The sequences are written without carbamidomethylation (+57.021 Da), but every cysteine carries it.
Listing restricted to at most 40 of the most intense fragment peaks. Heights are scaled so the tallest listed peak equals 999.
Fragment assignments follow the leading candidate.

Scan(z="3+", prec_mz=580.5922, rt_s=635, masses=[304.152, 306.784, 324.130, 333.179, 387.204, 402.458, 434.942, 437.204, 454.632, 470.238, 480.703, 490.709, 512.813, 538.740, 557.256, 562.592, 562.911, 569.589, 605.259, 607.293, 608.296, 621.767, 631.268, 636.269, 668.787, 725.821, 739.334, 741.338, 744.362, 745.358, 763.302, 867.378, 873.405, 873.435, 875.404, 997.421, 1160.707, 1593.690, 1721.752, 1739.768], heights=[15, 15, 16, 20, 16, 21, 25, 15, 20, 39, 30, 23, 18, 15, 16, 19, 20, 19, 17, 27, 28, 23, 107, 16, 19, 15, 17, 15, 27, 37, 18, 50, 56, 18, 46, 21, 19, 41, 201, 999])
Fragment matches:
y3: 333.179
y4: 470.238
y5: 607.293
y5²⁺: 304.152
y7: 867.378
b5: 631.268
b6: 744.362
b7: 873.405
b7²⁺: 437.204
b13: 1593.690
a3: 387.204
parent: 1739.768
Matches: {"EREESIEEMHHADK": 0.99}
Modifications: none; Chemical formula: C70H110N22O28S; Calculated monoisotopic mass: 1738.7581 Da; Error: -1.9 ppm; Matched intensity: 65%; Cleavages seen: 7 of 13; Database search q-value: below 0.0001; Taxon: Brucella abortus; Order not fixed by the main ion series: E1-S5, E8-M9, A12-D13

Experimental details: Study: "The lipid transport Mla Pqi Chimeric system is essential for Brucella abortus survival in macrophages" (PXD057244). The sample was taken from Brucella abortus. The sample: material: cell lysate; extract: Strep-tag affinity pull-down of MpcA (MagStrep XT beads). Digest: trypsin. MS instrument: timsTOF Pro.